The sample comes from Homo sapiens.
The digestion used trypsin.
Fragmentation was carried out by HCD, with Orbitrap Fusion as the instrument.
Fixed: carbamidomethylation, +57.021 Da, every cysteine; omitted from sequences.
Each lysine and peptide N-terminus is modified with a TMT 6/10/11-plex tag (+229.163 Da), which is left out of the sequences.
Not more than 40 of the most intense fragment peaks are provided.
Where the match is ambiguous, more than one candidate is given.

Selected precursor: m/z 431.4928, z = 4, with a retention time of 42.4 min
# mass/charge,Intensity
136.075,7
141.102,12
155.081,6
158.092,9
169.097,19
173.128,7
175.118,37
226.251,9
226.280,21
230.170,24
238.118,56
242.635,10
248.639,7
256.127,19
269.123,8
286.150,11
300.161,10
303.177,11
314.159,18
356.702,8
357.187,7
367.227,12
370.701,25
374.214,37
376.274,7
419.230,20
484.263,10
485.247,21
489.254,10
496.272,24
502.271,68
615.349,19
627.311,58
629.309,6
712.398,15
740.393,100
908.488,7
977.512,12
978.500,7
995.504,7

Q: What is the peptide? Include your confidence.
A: HEMLPASLIQAQR (99%)

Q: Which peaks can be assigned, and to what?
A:
y1 175.118
y2 303.177
y3 374.214
y4 502.271
y5 615.349
b1 367.227
b2 496.272
b2++ 248.639
b3 627.311
b3++ 314.159
b4 740.393
b4++ 370.701
b5++ 419.230
b6 908.488
b7 995.504
y1-NH3 158.092
y2-NH3 286.150
y3-NH3 357.187
y4-H2O 484.263
y4-NH3 485.247
b7-H2O 977.512
b7-H2O++ 489.254
a4 712.398
int PA-CO 141.102
int PA 169.097
int PAS-H2O 238.118
int PAS 256.127
whole tag 230.170

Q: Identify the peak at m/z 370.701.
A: That peak, m/z 370.701, is b4++: the first 4 residues (HEML), charge 2+.

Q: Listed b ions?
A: b1, b2, b3, b4, b5, b6 and b7.

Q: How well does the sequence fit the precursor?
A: The error is -1.7 ppm, given a calculated m/z of 431.4935.